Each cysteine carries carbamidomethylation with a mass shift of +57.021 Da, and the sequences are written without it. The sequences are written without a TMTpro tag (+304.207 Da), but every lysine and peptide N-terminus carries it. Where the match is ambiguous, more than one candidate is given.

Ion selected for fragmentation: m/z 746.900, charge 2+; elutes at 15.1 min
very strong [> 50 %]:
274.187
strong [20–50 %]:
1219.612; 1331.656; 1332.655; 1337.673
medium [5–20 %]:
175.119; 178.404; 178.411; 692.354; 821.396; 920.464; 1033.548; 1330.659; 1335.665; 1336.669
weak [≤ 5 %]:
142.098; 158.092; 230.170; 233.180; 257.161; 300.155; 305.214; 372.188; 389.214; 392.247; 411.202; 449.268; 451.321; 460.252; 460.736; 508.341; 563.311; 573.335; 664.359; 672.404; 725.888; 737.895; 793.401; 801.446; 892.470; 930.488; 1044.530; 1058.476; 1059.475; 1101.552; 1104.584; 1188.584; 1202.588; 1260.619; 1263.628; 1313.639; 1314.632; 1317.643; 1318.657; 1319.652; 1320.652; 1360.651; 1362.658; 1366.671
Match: SGNEEVLADVR, probability 99%
PTMs: only the fixed ones | Elemental formula: C56[13C]7H106N16[15N]2O23 | Matched intensity: 59% | Cleavages seen: 10 of 10 | Source protein: Glutamine-dependent NAD(+) synthetase (NADSYN1, Q6IA69) | Protein positions: 382-392 | Protein's organism: Homo sapiens | Measured neutral mass: 1491.785 Da | Residues whose order the peaks leave open: none
Interpreted peaks: [(158.092, "y1-NH3"), (175.119, "y1"), (257.161, "y2-NH3"), (274.187, "y2"), (300.155, "internal LAD"), (305.214, "whole tag"), (372.188, "y3-NH3"), (389.214, "y3"), (392.247, "b1"), (449.268, "b2"), (460.252, "y4"), (563.311, "b3"), (573.335, "y5"), (664.359, "a4"), (672.404, "y6"), (692.354, "b4"), (737.895, "parent-H2O^2"), (793.401, "a5"), (801.446, "y7"), (821.396, "b5"), (892.470, "a6"), (920.464, "b6"), (930.488, "y8"), (1033.548, "b7"), (1044.530, "y9"), (1101.552, "y10"), (1104.584, "b8"), (1202.588, "b9-NH3"), (1219.612, "b9")]

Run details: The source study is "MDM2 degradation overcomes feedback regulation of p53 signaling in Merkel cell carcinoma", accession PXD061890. organism=Homo sapiens. Protease used: trypsin. Measured on Orbitrap Fusion Lumos (HCD).